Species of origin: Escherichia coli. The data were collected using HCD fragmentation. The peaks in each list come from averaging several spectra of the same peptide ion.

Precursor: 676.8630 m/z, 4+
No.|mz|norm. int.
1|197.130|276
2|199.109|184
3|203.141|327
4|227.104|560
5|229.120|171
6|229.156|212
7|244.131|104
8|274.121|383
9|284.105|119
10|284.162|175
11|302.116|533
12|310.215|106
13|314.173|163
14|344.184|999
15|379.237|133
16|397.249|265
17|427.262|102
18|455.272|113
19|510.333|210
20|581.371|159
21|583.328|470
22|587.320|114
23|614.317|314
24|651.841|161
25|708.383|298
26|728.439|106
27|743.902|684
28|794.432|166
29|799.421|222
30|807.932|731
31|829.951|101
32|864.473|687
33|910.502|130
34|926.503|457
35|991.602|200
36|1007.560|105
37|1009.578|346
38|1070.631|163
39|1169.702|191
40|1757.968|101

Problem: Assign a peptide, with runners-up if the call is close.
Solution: PVSLIAFDKVVMTADAVKQVEEMLA
Confidence: high

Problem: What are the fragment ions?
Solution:
* 203.141 = y2 +LA
* 197.130 = b2 +PV
* 284.162 = b3 +S
* 397.249 = b4 +L
* 510.333 = b5 +I
* 581.371 = b6 +A
* 728.439 = b7 +F
* 1070.631 = b10 +DKV
* 1169.702 = b11 +V
* 794.432 = b15(2+)
* 829.951 = b16(2+) +A
* 1757.968 = b17 +V
* 1007.560 = b19(2+) +KQ
* 379.237 = b4-H2O

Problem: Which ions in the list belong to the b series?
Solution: b2, b3, b4, b5, b6, b7, b10, b11, b15, b16, b17 and b19.

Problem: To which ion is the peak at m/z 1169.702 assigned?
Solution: The peak at m/z 1169.702 belongs to b11, i.e. the first 11 residues (PVSLIAFDKVV), charge 1+.

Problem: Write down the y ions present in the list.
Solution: y2.

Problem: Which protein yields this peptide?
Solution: Large ribosomal subunit protein uL4 (rplD, P60723), residues 177 to 201.